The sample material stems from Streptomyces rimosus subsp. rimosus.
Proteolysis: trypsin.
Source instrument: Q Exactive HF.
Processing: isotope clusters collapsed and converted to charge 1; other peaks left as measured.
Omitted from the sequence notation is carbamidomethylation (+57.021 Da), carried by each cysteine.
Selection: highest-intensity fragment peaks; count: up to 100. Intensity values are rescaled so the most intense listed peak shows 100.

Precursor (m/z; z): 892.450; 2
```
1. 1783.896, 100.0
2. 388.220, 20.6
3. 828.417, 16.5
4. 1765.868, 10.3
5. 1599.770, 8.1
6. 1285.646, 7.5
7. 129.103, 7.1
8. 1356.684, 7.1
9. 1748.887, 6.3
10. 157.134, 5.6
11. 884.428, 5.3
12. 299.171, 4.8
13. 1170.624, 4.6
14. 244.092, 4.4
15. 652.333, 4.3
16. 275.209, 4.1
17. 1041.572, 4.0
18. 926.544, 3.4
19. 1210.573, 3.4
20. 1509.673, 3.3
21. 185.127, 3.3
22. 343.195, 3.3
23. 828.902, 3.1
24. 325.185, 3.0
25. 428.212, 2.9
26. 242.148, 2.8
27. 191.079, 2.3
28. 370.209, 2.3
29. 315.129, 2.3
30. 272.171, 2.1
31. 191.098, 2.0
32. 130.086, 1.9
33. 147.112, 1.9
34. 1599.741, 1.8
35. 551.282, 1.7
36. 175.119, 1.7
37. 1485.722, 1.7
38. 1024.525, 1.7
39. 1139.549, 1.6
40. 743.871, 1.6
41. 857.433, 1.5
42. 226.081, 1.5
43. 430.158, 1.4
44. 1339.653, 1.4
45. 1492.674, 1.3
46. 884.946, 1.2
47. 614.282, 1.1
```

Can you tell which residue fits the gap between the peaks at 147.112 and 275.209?
For a gap of 128.097, the match is lysine (K), with residue mass 128.095.

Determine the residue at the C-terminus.
That is lysine (K).

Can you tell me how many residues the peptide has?
Length: 16 residues.

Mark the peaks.
1783.90 = precursor | 1599.77 = y(14) | 1285.65 = y(11) | 129.10 = y(1)-H2O | 1356.68 = y(12) | 157.13 = a(2) | 299.17 = b(3) | 1170.62 = y(10) | 275.21 = y(2) | 1041.57 = y(9) | 926.54 = y(8) | 1509.67 = b(14) | 185.13 = b(2) | 428.21 = b(4) | 315.13 = internal NEA | 130.09 = y(1)-NH3 | 147.11 = y(1) | 1485.72 = y(13) | 430.16 = internal NEAD | 1339.65 = y(12)-NH3 | 1492.67 = b(14)-NH3 | 614.28 = b(6)

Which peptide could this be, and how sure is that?
ALNEADEDNNRGPLKK, probability 99%

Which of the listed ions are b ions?
b2, b3, b4, b6 and b14.